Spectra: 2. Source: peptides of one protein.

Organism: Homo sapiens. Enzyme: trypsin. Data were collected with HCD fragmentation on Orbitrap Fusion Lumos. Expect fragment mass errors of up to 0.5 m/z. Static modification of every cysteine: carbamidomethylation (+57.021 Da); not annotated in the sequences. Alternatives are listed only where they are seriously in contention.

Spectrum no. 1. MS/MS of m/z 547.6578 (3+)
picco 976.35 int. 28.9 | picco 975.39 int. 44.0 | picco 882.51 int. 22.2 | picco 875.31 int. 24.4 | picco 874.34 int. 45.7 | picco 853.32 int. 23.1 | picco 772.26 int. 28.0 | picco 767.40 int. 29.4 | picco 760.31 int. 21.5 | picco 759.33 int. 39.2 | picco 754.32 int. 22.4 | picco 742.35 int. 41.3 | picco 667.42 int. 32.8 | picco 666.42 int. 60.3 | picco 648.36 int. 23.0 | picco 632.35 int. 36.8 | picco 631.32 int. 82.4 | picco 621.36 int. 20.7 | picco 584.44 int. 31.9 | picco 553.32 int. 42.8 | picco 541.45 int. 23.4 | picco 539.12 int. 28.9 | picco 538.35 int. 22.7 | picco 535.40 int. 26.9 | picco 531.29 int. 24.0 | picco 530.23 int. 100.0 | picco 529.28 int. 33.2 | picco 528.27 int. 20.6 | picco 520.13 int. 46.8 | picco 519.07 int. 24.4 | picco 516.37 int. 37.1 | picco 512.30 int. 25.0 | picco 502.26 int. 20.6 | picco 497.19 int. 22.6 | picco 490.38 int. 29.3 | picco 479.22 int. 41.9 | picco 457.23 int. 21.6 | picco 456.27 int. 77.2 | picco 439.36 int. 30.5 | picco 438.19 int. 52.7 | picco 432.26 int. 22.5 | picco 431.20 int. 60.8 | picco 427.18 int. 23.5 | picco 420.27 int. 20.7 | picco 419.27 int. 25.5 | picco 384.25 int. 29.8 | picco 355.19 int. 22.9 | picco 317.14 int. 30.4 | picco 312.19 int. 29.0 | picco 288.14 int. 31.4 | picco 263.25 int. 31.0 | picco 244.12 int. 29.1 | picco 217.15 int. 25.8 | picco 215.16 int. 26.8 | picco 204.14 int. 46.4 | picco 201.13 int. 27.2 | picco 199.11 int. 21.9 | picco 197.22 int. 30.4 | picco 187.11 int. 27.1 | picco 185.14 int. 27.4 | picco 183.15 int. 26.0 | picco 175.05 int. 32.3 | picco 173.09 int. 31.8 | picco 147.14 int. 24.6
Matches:
- KILTPLTDQTVNLGK | very strong
Annotated peaks: y1 (147.14), y2 (204.14), y3 (317.14), b3 (355.19), b7++ (384.25), y4 (431.20), y4 iso1 (432.26), y8++ (438.19), b4 (456.27), b4 iso1 (457.23), y5-H2O (512.30), y5 (530.23), y5 iso1 (531.29), b5 (553.32), y6 (631.32), y6 iso1 (632.35), b6-H2O (648.36), b6 (666.42), b6 iso1 (667.42), y7 (759.33), y7 iso1 (760.31), b7 (767.40), y8 (874.34), y8 iso1 (875.31), b8 (882.51), y9 (975.39), y9 iso1 (976.35)

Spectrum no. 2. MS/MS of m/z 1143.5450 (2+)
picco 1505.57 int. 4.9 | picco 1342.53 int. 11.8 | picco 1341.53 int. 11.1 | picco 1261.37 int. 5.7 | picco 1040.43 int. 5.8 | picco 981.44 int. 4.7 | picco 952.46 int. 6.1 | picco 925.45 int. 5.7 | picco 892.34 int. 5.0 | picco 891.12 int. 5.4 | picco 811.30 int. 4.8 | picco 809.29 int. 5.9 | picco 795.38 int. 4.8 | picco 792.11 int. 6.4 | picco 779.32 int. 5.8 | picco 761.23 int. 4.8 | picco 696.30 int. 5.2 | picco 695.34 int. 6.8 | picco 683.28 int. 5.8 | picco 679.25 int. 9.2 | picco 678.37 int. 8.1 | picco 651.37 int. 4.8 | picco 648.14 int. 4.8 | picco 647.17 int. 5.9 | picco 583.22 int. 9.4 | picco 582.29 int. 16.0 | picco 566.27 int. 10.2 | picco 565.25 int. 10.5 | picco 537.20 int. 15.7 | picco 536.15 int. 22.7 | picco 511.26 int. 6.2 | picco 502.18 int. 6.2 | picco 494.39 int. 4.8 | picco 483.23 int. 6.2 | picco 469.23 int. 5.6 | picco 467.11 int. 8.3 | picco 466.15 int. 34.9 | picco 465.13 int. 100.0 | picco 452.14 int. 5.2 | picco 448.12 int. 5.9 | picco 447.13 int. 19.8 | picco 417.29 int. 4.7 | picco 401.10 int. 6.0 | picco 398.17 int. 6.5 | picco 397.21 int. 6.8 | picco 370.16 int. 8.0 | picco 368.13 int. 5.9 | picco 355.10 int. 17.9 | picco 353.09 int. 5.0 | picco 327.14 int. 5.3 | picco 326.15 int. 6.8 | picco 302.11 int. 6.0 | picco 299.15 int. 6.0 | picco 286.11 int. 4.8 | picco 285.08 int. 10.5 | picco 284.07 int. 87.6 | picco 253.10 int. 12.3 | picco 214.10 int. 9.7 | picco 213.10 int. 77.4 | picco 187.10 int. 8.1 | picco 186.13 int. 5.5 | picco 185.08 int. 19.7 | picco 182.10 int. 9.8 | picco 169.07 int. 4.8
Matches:
- LVIANALTEDEGDYVFAPDAY | very strong
Annotated peaks: y1 (182.10), a2 (185.08), b2 (213.10), y2 (253.10), b3 (326.15), y3 (368.13), b4 (397.21), y4-H2O (447.13), y4 (465.13), y4 iso1 (466.15), a5 (483.23), b5 (511.26), y5 (536.15), b6-NH3 (565.25), b6 (582.29), b7-NH3 (678.37), y6 (683.28), b7 (695.34), b8-NH3 (779.32), b9 (925.45), b10 (1040.43), b13 (1341.53)

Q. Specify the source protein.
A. Myosin-binding protein C, slow-type (MYBPC1, Q00872).

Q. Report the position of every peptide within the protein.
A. KILTPLTDQTVNLGK (434-448), LVIANALTEDEGDYVFAPDAY (488-508).

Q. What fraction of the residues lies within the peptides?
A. 36 of 1141 residues covered (3%).